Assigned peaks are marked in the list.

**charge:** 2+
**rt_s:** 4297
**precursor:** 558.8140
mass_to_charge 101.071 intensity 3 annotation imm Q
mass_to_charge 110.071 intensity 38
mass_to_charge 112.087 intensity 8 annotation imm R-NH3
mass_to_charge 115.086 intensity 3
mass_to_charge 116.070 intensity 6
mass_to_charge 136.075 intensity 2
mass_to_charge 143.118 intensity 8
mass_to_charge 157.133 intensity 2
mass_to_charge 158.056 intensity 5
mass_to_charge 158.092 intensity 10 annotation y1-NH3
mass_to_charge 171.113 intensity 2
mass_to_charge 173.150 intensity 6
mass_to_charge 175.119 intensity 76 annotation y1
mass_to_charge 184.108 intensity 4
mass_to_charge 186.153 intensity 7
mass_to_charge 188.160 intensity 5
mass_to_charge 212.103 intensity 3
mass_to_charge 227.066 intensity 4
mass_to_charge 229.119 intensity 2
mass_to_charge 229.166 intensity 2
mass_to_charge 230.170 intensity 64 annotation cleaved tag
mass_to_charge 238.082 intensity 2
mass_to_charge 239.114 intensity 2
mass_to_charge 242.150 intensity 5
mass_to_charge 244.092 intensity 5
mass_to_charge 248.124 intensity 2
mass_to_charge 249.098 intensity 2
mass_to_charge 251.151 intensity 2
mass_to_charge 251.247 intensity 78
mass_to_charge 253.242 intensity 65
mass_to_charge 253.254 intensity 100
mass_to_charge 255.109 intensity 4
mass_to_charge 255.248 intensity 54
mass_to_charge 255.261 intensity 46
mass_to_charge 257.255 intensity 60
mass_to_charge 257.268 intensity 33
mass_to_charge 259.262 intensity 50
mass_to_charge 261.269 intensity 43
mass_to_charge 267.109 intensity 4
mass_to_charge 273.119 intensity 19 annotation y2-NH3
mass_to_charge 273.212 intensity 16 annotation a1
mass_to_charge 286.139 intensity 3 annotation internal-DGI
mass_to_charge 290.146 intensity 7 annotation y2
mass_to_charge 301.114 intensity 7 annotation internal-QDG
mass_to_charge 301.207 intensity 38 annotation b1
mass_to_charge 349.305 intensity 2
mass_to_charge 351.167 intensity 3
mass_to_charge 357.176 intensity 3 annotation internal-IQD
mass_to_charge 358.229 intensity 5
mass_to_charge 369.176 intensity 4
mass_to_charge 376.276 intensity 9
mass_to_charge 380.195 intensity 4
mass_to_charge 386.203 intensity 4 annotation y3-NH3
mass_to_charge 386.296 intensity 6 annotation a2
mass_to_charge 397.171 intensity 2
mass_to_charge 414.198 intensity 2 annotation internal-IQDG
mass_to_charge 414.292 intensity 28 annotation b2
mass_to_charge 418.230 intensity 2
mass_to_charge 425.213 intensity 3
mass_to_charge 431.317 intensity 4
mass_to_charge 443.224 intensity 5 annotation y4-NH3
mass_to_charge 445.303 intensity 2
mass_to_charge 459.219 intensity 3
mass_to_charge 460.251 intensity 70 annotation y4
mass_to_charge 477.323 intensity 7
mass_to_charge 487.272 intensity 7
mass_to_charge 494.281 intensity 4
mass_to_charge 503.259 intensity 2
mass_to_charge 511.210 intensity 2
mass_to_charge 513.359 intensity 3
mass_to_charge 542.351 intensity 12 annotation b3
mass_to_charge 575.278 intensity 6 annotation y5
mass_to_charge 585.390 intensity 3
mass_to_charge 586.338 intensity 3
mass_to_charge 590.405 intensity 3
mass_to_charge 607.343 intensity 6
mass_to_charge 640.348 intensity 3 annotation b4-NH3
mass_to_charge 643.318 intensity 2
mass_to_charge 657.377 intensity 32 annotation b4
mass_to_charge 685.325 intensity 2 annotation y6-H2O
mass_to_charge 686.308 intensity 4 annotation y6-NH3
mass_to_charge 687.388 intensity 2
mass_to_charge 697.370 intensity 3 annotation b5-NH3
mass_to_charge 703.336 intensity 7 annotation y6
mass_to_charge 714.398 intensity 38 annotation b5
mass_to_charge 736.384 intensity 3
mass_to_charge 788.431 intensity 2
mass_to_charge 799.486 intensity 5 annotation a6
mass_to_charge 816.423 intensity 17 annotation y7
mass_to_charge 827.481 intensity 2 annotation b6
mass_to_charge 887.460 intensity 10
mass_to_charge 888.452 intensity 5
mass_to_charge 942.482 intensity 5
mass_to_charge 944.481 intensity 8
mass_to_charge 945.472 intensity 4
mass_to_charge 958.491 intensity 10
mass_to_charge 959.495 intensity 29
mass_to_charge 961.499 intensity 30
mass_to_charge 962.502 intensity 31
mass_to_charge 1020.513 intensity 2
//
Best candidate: (tmt)-AIQDGIDR 0.99
Modified residues: a TMT 6/10/11-plex tag on the N-terminus
Formula: C44[13C]4H82N13[15N]O16
Theoretical neutral mass: 1115.6138 Da
Precursor mass error: -0.3 ppm
Bond coverage: 7 of 7
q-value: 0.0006
From protein: long-chain-fatty-acid--CoA ligase (MGAL_10B048638, A0A8B6BSQ7)
Location: 809-816
Organism: Mytilus galloprovincialis
Neutral mass: 1115.613 Da
Order taken from the database: none

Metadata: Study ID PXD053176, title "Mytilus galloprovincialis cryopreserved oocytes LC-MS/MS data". organism=Mytilus galloprovincialis. Conditions of this sample: material: oocytes; multiplexed conditions: seawater control, DMSO 1.5 M, ethylene glycol 1.5 M, each cryoprotectant with flash freezing or monitored slow freezing; fraction: 2. Digestion was done with trypsin. MS instrument: LTQ Orbitrap Elite.